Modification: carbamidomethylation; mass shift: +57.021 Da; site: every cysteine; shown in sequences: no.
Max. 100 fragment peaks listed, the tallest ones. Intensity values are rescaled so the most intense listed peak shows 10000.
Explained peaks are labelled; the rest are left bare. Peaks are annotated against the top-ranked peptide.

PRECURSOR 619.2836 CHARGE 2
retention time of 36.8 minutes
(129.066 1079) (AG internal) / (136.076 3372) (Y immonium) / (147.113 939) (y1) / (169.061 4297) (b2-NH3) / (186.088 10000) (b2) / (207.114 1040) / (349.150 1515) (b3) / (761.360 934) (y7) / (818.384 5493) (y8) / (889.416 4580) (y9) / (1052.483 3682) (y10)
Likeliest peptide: GQYAGGWQGGEK [good]
PTMs: none; Chemical formula: C54H76N16O18; Monoisotopic mass: 1236.5523 Da; Precursor neutral mass: 1236.553 Da; Order not fixed by the main ion series: G1-Q2, G6-E11

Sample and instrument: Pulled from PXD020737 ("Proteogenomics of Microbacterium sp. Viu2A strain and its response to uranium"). The sample was prepared from Microbacterium sp. Recorded for this sample: strain: Viu2A. Enzymatic digestion was performed using trypsin. These spectra were measured on Q Exactive HF.